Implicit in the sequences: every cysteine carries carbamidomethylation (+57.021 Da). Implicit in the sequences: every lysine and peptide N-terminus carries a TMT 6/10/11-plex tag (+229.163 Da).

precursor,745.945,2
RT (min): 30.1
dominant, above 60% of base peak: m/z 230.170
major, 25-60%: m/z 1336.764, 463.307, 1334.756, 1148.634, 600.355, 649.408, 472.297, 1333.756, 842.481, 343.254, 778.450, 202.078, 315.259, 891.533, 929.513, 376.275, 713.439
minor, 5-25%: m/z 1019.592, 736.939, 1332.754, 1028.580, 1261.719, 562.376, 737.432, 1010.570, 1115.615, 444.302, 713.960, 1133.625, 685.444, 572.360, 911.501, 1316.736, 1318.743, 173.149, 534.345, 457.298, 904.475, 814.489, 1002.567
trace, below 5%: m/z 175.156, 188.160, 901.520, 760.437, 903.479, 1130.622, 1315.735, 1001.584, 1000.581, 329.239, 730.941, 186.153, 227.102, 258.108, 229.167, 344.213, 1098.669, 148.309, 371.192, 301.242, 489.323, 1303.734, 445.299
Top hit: IEQLESVSK
How sure: 99%
Mods: only the fixed ones
Monoisotopic mass: 1489.8758 Da
Intensity explained: 71%
Cleavages seen: 8 of 8
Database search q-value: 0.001
Protein match: Phosphomethylpyrimidine synthase (thiC, A0A411DNY9)
Precursor neutral mass: 1489.875 Da
Interpreted peaks:
376.275  y1
463.307  y2
562.376  y3
649.408  y4
778.450  y5
891.533  y6
1019.592  y7
1148.634  y8
343.254  b1
472.297  b2
600.355  b3
713.439  b4
842.481  b5
929.513  b6
1028.580  b7
1115.615  b8
445.299  y2-H2O
760.437  y5-H2O
1001.584  y7-H2O
1002.567  y7-NH3
1130.622  y8-H2O
911.501  b6-H2O
1010.570  b7-H2O
315.259  a1
444.302  a2
572.360  a3
685.444  a4
814.489  a5
901.520  a6
1000.581  a7
736.939  p-H2O++
737.432  p-NH3++
258.108  EQ internal
371.192  EQL internal
230.170  cleaved tag

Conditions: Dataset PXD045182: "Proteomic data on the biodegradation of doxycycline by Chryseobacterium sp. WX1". Organism(s): Chryseobacterium sp. P567. The sample: strain: WX1; material: cells; time: 24 h; medium: doxycycline degradation medium. The digest was prepared with trypsin. Recorded with HCD fragmentation (instrument: Orbitrap Exploris 480).